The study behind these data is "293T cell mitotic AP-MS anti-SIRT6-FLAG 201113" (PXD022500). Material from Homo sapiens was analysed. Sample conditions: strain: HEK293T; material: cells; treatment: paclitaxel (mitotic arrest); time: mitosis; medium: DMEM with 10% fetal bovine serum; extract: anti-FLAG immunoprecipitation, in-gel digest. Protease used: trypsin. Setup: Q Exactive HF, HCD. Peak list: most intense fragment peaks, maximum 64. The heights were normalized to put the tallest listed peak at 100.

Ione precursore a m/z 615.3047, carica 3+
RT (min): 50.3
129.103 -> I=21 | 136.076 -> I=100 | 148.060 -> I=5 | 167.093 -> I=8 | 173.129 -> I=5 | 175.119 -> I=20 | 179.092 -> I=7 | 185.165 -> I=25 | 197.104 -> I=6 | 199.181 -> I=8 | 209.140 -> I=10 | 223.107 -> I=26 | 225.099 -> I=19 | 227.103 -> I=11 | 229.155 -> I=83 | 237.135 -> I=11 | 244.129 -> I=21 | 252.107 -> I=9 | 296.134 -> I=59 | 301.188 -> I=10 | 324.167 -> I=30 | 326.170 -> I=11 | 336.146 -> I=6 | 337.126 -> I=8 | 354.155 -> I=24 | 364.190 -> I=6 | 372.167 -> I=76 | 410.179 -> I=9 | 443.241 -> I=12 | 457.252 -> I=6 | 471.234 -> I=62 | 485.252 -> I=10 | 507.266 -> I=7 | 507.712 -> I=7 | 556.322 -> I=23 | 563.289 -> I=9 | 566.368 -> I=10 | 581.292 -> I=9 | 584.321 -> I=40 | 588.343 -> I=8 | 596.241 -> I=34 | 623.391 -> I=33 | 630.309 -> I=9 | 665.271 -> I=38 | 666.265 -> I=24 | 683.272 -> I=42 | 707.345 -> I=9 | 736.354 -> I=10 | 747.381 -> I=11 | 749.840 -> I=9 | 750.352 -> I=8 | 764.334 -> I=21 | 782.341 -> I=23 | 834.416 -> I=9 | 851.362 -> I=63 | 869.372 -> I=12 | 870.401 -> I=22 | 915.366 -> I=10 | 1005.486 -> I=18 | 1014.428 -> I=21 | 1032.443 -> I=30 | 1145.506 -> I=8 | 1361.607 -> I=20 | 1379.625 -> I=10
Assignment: TH(+57.02)NGESVSYLFSHVPL
Match confidence: tentative
Other contenders: (+57.02)-THNGESVSYLFSHVPL (speculative)
Same sequence; the site is what is uncertain.
Annotated peaks for the leading candidate:
136.076: imm Y
209.140: int(HV-CO)
225.099: b4-H2O(2+)
229.155: y2
237.135: int(HV)
296.134: b2
324.167: int(SHV)
354.155: int(FSH-H2O)
372.167: int(FSH)
410.179: b3
471.234: int(FSHV)
485.252: int(LFSH)
507.712: b9-H2O(2+)
596.241: b5
683.272: b6
749.840: b13-H2O(2+)
764.334: b7-H2O
782.341: b7
851.362: b8-H2O
869.372: b8
1014.428: b9-H2O
1032.443: b9
1361.607: b12-H2O
1379.625: b12